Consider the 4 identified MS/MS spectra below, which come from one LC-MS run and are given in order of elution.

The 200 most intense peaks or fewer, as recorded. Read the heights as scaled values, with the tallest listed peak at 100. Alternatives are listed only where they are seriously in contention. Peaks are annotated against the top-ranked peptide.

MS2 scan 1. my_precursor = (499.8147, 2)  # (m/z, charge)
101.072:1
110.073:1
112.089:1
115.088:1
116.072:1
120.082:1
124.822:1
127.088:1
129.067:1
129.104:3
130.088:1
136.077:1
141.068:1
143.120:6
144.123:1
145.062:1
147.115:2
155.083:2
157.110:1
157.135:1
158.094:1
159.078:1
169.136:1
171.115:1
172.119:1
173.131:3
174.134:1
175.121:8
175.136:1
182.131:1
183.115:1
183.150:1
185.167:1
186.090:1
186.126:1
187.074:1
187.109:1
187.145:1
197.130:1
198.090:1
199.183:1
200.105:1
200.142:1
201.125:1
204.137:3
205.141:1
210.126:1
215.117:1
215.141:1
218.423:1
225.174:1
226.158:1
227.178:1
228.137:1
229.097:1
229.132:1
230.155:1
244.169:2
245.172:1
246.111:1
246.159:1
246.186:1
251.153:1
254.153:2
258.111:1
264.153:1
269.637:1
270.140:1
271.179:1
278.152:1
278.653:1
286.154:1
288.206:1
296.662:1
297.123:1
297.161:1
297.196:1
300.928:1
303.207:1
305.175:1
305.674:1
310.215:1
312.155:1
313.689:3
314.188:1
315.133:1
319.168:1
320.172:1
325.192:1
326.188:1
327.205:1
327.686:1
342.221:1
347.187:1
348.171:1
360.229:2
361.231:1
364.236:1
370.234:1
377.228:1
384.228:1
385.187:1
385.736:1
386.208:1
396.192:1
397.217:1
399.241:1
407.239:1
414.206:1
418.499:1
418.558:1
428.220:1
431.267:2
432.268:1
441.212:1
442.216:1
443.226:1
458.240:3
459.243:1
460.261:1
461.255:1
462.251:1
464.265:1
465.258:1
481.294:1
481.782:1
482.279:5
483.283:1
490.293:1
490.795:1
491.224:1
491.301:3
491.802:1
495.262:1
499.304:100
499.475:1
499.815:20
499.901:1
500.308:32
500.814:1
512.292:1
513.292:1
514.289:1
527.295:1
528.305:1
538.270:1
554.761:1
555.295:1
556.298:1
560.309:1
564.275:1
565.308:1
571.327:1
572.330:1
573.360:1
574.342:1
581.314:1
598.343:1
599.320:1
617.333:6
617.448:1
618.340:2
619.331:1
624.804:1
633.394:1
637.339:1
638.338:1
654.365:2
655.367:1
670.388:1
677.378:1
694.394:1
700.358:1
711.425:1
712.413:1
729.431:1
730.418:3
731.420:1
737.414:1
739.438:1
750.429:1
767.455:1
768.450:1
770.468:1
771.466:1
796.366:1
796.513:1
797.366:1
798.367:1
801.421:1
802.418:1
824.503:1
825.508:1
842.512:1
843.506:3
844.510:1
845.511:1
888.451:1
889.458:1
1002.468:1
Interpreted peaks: 175.121 [y(1) +R]; 288.206 [y(2) +I]; 729.431 [y(7)]; 842.512 [y(8) +L]; 399.241 [b(3) +RLE]; 598.343 [b(6) +AAG]; 711.425 [b(7) +L]; 824.503 [b(8) +I]; 157.110 [y(1)-H2O]; 158.094 [y(1)-NH3]; 271.179 [y(2)-NH3]; 712.413 [y(7)-NH3]; 581.314 [b(6)-NH3]; 694.394 [b(7)-NH3]; 796.513 [a(8)]; 490.795 [precursor-H2O++]; 491.301 [precursor-NH3++]; 499.815 [precursor++]; 112.089 [imm(R-NH3)]; 491.802 [precursor-NH3++ M+1]; 825.508 [b(8) M+1]
Plausible peptides: {"RLEAAGLIR": "probable, 90%"}
Explained intensity: 13% | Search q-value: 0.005 | Precursor neutral mass: 997.615 Da | Residues the ladder does not order: A4-G6

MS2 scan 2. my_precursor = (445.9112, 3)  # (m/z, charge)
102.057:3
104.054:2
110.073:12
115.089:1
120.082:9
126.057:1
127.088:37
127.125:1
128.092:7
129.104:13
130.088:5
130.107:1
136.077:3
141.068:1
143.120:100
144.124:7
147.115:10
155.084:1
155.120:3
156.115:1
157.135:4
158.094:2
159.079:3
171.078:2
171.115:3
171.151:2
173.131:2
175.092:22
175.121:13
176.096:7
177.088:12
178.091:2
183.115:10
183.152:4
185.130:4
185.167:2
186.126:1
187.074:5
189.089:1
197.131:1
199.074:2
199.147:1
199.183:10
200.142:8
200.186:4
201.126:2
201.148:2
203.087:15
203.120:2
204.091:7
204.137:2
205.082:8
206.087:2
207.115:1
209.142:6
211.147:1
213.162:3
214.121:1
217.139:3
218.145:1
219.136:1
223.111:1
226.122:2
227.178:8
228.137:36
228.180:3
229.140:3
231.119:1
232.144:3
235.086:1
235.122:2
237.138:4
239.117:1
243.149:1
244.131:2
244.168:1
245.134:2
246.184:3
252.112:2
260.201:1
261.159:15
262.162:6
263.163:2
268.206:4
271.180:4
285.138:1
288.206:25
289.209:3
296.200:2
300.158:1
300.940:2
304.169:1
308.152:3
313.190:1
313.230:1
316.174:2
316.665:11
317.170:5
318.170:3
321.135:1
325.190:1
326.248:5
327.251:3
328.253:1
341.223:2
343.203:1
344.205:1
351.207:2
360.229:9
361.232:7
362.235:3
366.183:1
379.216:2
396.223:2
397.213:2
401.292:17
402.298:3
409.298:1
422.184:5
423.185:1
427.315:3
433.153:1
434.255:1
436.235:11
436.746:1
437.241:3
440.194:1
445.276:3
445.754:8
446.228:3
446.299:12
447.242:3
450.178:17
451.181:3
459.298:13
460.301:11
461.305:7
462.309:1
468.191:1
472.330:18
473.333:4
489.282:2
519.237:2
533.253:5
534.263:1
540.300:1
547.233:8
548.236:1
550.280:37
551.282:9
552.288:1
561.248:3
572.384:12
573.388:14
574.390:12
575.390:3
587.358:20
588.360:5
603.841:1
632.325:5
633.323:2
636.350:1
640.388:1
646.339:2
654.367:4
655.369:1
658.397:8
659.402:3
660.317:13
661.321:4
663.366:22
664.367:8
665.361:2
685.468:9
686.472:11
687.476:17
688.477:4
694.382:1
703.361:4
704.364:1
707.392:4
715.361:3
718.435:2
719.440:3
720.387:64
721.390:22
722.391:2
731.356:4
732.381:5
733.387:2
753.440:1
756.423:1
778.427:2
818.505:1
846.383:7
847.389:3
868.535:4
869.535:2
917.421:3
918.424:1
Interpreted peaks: 175.121 [y(1) +R]; 288.206 [y(2) +L]; 401.292 [y(3) +I]; 201.148 [y(3)++]; 472.330 [y(4) +A]; 587.358 [y(5) +D]; 658.397 [y(6) +A]; 868.535 [y(8) +PL]; 603.841 [y(11)++ +SNH]; 468.191 [b(4)]; 158.094 [y(1)-NH3]; 271.180 [y(2)-NH3]; 640.388 [y(6)-H2O]; 199.074 [b(2)-H2O]; 450.178 [b(4)-H2O]; 547.233 [b(5)-H2O]; 660.317 [b(6)-H2O]; 731.356 [b(7)-H2O]; 366.183 [b(7)-H2O++]; 846.383 [b(8)-H2O]; 917.421 [b(9)-H2O]; 102.057 [a(1)]; 189.089 [a(2)]; 440.194 [a(4)]; 300.158 [internal LAD]; 397.213 [internal PLAD]; 110.073 [imm(H)]; 289.209 [y(2) M+1]; 402.298 [y(3) M+1]; 451.181 [b(4)-H2O M+1]; 473.333 [y(4) M+1]; 548.236 [b(5)-H2O M+1]; 588.360 [y(5) M+1]; 659.402 [y(6) M+1]; 661.321 [b(6)-H2O M+1]; 847.389 [b(8)-H2O M+1]; 869.535 [y(8) M+1]; 918.424 [b(9)-H2O M+1]
Plausible peptides: {"ESNHPLADAILR": "confident, 99%"}
Explained intensity: 19% | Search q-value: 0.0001 | Precursor neutral mass: 1334.712 Da | Residues the ladder does not order: S2-H4, P5-L6
Likely interfering peptide: HVFGVFGK (2+, m/z 445.75): 147.115 [y(1)]; 204.137 [y(2)]; 237.138 [b(2)]; 351.207 [y(3)]; 540.300 [b(5)]; 654.367 [y(6)]; 753.440 [y(7)]

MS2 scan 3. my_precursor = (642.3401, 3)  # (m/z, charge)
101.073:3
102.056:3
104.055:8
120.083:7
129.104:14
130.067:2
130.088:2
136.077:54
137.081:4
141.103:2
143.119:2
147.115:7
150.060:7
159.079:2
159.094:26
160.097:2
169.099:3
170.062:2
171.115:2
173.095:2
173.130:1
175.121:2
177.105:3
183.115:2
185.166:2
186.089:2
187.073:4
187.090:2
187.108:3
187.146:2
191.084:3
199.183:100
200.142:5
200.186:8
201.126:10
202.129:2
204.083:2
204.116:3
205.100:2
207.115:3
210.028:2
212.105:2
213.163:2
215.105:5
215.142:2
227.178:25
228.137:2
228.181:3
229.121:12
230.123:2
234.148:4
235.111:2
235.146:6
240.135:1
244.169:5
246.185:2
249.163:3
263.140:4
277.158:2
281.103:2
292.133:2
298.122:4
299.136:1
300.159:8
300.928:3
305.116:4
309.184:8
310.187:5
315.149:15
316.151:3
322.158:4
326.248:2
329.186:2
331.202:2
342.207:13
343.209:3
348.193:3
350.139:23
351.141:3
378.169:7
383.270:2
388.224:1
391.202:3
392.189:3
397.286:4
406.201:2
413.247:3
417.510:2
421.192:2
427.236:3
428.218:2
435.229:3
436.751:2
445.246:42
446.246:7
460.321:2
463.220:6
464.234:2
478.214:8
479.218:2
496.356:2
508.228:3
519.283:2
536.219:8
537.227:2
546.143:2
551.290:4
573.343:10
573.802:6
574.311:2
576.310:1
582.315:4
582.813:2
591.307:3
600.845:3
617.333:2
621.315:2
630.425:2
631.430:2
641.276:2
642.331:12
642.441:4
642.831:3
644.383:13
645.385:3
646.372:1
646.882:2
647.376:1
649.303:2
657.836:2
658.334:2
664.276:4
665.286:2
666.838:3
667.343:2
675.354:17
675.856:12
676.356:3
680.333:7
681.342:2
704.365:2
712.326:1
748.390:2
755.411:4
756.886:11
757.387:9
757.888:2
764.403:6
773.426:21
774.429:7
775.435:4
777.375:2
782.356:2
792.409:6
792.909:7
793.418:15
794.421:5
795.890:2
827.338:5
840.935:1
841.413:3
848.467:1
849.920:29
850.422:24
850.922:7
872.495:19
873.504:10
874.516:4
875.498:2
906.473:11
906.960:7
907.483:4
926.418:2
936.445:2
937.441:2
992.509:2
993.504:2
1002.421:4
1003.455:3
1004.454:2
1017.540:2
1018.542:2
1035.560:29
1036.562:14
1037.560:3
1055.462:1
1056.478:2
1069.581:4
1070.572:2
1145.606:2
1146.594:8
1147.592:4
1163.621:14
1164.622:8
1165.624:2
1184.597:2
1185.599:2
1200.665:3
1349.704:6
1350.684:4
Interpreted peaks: 147.115 [y(1) +K]; 234.148 [y(2) +S]; 348.193 [y(3) +N]; 445.246 [y(4) +P]; 573.343 [y(5) +K]; 644.383 [y(6) +A]; 773.426 [y(7) +E]; 872.495 [y(8) +V]; 436.751 [y(8)++]; 1035.560 [y(9) +Y]; 1163.621 [y(10) +Q]; 582.315 [y(10)++]; 1349.704 [y(11) +W]; 675.354 [y(11)++]; 756.886 [y(12)++ +Y]; 792.409 [y(13)++ +A]; 849.920 [y(14)++ +D]; 227.178 [b(2) +II]; 342.207 [b(3) +D]; 413.247 [b(4) +A]; 576.310 [b(5) +Y]; 129.104 [y(1)-H2O]; 130.088 [y(1)-NH3]; 427.236 [y(4)-H2O]; 428.218 [y(4)-NH3]; 755.411 [y(7)-H2O]; 1145.606 [y(10)-H2O]; 1146.594 [y(10)-NH3]; 573.802 [y(10)-NH3++]; 666.838 [y(11)-NH3++]; 841.413 [y(14)-NH3++]; 199.183 [a(2)]; 159.079 [internal DA-CO]; 187.073 [internal DA]; 200.142 [internal AK]; 201.126 [internal ID-CO]; 207.115 [internal AY-CO]; 212.105 [internal PN]; 229.121 [internal ID]; 235.111 [internal AY]; 235.146 [internal YV-CO]; 263.140 [internal YV]; 292.133 [internal QY]; 299.136 [internal PNS]; 300.159 [internal IDA]; 315.149 [internal WQ]; 329.186 [internal EAK]; 350.139 [internal DAY]; 391.202 [internal QYV]; 392.189 [internal YVE]; 421.192 [internal AYW]; 478.214 [internal YWQ]; 536.219 [internal DAYW]; 641.276 [internal YWQY]; 101.073 [imm(Q)]; 102.056 [imm(E)]; 136.077 [imm(Y)]; 159.094 [imm(W)]; 137.081 [imm(Y) M+1]; 160.097 [imm(W) M+1]; 200.186 [a(2) M+1]; 202.129 [internal ID-CO M+1]; 228.181 [b(2) M+1]; 230.123 [internal ID M+1]; 316.151 [internal WQ M+1]; 343.209 [b(3) M+1]; 351.141 [internal DAY M+1]; 446.246 [y(4) M+1]; 479.218 [internal YWQ M+1]; 537.227 [internal DAYW M+1]; 582.813 [y(10)++ M+1]; 645.385 [y(6) M+1]; 667.343 [y(11)-NH3++ M+1]; 675.856 [y(11)++ M+1]; 676.356 [y(11)++ M+2]; 757.387 [y(12)++ M+1]; 757.888 [y(12)++ M+2]; 774.429 [y(7) M+1]; 775.435 [y(7) M+2]; 792.909 [y(13)++ M+1]; 850.422 [y(14)++ M+1]; 850.922 [y(14)++ M+2]; 873.504 [y(8) M+1]; 1036.562 [y(9) M+1]; 1037.560 [y(9) M+2]; 1147.592 [y(10)-NH3 M+1]; 1164.622 [y(10) M+1]; 1165.624 [y(10) M+2]
Plausible peptides: {"IIDAYWQYVEAKPNSK": "confident, 99%"}
Explained intensity: 70% | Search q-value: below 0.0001 | Precursor neutral mass: 1923.998 Da | Residues the ladder does not order: none

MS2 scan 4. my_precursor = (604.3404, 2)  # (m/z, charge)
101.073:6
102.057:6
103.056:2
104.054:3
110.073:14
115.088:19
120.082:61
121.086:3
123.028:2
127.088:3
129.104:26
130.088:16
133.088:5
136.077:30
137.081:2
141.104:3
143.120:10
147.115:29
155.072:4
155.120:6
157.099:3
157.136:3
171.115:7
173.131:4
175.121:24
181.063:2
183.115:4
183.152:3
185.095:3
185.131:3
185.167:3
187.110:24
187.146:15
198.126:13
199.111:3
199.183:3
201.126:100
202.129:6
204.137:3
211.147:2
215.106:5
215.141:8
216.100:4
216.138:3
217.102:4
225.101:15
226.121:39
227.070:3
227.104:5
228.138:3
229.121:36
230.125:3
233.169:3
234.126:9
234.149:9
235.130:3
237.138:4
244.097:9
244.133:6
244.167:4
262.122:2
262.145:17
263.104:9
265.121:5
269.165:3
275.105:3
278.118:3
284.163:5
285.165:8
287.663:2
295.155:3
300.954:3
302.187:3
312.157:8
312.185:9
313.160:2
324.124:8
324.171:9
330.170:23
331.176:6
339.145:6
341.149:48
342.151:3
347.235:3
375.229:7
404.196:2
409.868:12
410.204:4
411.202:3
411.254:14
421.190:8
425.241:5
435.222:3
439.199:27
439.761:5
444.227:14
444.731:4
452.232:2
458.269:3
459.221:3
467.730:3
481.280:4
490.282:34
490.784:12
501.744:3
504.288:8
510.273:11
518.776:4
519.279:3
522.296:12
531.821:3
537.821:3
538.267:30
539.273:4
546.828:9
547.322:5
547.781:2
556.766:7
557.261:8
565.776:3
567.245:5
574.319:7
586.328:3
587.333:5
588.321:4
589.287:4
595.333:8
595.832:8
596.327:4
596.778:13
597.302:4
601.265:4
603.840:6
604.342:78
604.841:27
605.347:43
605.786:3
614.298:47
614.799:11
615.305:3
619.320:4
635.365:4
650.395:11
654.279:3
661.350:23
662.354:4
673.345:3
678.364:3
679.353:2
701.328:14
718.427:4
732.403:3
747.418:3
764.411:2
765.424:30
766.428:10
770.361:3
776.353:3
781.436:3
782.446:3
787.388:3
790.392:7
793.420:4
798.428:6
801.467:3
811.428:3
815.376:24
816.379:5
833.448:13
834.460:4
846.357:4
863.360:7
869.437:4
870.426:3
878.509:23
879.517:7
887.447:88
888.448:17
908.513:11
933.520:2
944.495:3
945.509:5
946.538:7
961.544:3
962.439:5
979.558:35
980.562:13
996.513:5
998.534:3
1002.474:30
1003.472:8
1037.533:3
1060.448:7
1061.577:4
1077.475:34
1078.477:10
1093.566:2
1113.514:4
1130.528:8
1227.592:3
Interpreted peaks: 147.115 [y(1) +K]; 262.145 [y(2) +D]; 375.229 [y(3) +I]; 522.296 [y(4) +F]; 650.395 [y(5) +K]; 765.424 [y(6) +D]; 878.509 [y(7) +I]; 439.761 [y(7)++]; 979.558 [y(8) +T]; 490.282 [y(8)++]; 546.828 [y(9)++ +L]; 229.121 [b(2) +DL]; 330.170 [b(3) +T]; 833.448 [b(7)]; 946.538 [b(8) +I]; 129.104 [y(1)-H2O]; 130.088 [y(1)-NH3]; 244.133 [y(2)-H2O]; 504.288 [y(4)-H2O]; 747.418 [y(6)-H2O]; 961.544 [y(8)-H2O]; 481.280 [y(8)-H2O++]; 537.821 [y(9)-H2O++]; 312.157 [b(3)-H2O]; 425.241 [b(4)-H2O]; 201.126 [a(2)]; 595.333 [precursor-H2O++]; 604.342 [precursor++]; 458.269 [internal TIDK]; 120.082 [imm(F)]; 121.086 [imm(F) M+1]; 202.129 [a(2) M+1]; 230.125 [b(2) M+1]; 313.160 [b(3)-H2O M+1]; 331.176 [b(3) M+1]; 490.784 [y(8)++ M+1]; 595.832 [precursor-H2O++ M+1]; 604.841 [precursor++ M+1]; 766.428 [y(6) M+1]; 879.517 [y(7) M+1]; 980.562 [y(8) M+1]
Plausible peptides: {"DLTIDKFIDK": "confident, 99%"}
Explained intensity: 36% | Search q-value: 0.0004 | Precursor neutral mass: 1206.666 Da | Residues the ladder does not order: none
Likely interfering peptide: DVSHVYNFDIPQDPESYVHR (4+, m/z 605.04): 175.121 [y(1)]; 215.106 [b(2)]; 411.254 [y(3)]; 439.199 [b(4)]; 538.267 [b(5)]; 574.319 [y(4)]; 661.350 [y(5)]; 790.392 [y(6)]; 815.376 [b(7)]; 887.447 [y(7)]; 1002.474 [y(8)]; 1077.475 [b(9)]; 1227.592 [y(10)]

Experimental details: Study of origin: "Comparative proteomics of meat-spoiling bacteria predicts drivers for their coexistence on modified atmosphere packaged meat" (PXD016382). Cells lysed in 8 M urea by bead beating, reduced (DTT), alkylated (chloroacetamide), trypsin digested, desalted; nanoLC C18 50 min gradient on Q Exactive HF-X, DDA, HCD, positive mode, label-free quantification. Recorded for this sample: material: bacterial cells; medium: meat simulation medium; time: exponential growth phase. Protease for the digest: trypsin. MS2 spectra: HCD, acquired on Q Exactive HF-X.